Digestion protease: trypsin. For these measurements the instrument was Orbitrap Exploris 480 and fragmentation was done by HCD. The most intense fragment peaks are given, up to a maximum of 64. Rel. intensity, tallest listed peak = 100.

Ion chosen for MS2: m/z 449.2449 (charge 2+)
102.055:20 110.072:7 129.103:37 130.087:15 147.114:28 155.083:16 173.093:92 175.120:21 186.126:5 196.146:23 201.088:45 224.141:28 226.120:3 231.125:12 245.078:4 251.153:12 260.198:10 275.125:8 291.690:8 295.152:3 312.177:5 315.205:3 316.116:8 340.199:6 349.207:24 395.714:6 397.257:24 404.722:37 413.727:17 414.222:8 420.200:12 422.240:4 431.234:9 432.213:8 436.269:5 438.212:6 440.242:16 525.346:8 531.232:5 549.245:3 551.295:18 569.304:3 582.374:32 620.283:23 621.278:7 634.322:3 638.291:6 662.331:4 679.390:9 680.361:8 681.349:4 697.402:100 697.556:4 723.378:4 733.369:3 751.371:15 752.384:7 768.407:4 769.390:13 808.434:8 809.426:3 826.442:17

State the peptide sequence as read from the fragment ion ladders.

The neutral mass is 896.475 Da for the 2+ precursor at m/z 449.2449.

The y-ion series, read from the C-terminus, with a start of 19.018 (water plus a proton):
y1 147.114: +128.096 = K
y2 260.198: +113.084 = L/I
y3 397.257: +137.059 = H
y5 582.374: +185.117 = a gap (could be G + K, in either order)
y6 697.402: +115.028 = D
y7 826.442: +129.040 = E
Step from the final y ion to the whole peptide (MH+): 71.04 = A

Start at 1.007 (a proton) and follow the b series from the N-terminus:
b2 201.088: +200.081 = a gap (could be A + E, or C + P, in either order)
b3 316.116: +115.028 = D
b 638.291: +322.175 = a gap of unknown composition
b 751.371: +113.080 = L/I
How far from the last b ion to MH+ minus water? 128.10 = K

That gives AED[185.117 Da]HLK; these steps do not settle the rest. Any L could be I.

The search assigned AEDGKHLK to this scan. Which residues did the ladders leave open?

185.117: GK, 185.116 by calculation
The whole peptide comes to 896.472 Da, against 896.475 measured.

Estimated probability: 99%
Matched peaks:
697.402,y6
173.093,a2
201.088,b2
404.722,y7-H2O^2+
129.103,y1-H2O
582.374,y5
147.114,y1
397.257,y3
349.207,y6^2+
620.283,b6-H2O
102.055,imm. E
826.442,y7
413.727,y7^2+
440.242,precursor-H2O^2+
751.371,b7
130.087,y1-NH3
251.153,int. HL
260.198,y2
679.390,y6-H2O
808.434,y7-H2O
291.690,y5^2+
316.116,b3
110.072,imm. H
438.212,int. DGKH
638.291,b6
340.199,y6-H2O^2+
186.126,int. GK
436.269,int. GKHL
723.378,a7
245.078,int. ED
809.426,y7-NH3
733.369,b7-H2O